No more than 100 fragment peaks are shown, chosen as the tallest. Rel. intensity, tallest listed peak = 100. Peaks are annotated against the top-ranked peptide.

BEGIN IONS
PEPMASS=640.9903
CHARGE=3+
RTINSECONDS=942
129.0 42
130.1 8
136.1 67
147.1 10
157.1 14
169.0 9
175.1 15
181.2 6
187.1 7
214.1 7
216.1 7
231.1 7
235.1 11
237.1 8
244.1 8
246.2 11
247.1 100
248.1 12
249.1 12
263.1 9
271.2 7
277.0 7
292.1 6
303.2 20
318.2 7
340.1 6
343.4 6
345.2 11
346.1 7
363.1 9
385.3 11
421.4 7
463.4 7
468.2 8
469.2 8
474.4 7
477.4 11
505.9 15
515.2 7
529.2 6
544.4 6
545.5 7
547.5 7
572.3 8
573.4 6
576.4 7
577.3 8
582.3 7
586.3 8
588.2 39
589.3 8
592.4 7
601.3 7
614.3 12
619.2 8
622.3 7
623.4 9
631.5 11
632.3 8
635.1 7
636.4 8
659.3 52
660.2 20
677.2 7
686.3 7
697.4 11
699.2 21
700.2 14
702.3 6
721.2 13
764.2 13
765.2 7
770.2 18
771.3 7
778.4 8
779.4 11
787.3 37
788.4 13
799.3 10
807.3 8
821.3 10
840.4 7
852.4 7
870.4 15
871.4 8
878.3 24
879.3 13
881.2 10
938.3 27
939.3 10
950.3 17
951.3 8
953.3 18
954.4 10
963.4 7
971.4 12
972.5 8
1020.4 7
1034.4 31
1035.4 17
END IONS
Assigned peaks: 175.1 is y1; 246.2 is y2; 345.2 is y3; 588.2 is y5; 659.3 is y6; 787.3 is y7; 950.3 is y8; 277.0 is b2; 515.2 is b4; 614.3 is b5; 799.3 is b7; 870.4 is b8; 971.4 is b9; 632.3 is b11^2; 157.1 is y1-18; 1034.4 is y9-17; 477.4 is b9-18^2; 249.1 is a2; 586.3 is a5; 136.1 is imm. Y; 589.3 is y5 isotope; 660.2 is y6 isotope; 788.4 is y7 isotope; 871.4 is b8 isotope; 951.3 is y8 isotope; 972.5 is b9 isotope; 1035.4 is y9-17 isotope
Sequence: LYTHVANATYQANEVAR, 0.99
Intensity explained: 37%
Bond coverage: 12 of 16
Measured neutral mass: 1919.949 Da

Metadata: Species in the dataset: Drosophila melanogaster and Homo sapiens. Nuclear extracts, anti-FLAG agarose immunoprecipitation, S-Trap digestion with trypsin; nanoLC-MS/MS on C18 PepMap column, Orbitrap Fusion, positive mode top-speed DDA with ion-trap CID MS/MS, label free. Peptides were produced with trypsin as the protease. The mass spectrometer used for acquisition was Orbitrap Fusion. Fragment masses are of low resolution, good to about 0.5 m/z.